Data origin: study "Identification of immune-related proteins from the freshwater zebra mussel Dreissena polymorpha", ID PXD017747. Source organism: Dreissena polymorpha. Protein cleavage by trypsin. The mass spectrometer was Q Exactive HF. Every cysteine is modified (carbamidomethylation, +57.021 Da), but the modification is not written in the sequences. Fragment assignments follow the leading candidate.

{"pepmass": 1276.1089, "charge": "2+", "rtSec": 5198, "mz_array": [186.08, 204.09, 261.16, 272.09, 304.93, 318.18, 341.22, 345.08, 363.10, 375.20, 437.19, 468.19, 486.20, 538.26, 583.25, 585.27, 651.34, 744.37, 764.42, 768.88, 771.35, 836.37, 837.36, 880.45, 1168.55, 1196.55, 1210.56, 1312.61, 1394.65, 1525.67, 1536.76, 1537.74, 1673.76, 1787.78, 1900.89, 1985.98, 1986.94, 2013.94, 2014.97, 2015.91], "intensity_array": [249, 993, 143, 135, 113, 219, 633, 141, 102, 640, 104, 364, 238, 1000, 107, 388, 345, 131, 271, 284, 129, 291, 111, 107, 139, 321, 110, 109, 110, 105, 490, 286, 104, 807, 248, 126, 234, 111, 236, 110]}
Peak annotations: 261.16 = y2 +NK, 318.18 = y3 +G, 375.20 = y4 +G, 538.26 = y5 +Y, 651.34 = y6 +I, 764.42 = y7 +I, 363.10 = b3 +DCS, 836.37 = b7, 1394.65 = b13, 1787.78 = b16 +MFD, 2013.94 = b18 +II, 345.08 = b3-H2O
Best hit: DCSIFGRPYLGGAMFDIIYGGNK
Probability: 0.90
Modified residues: only the fixed ones; Elemental formula: C115H171N29O33S2; Monoisotopic mass: 2550.2036 Da; Precursor error: -0.1 ppm; Matched intensity: 38%; Backbone bonds with an ion: 9 of 22; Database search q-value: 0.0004; From protein: Uncharacterized protein (DPMN_031324, A0A9D4RH80); Protein positions: 446-468; Measured neutral mass: 2550.203 Da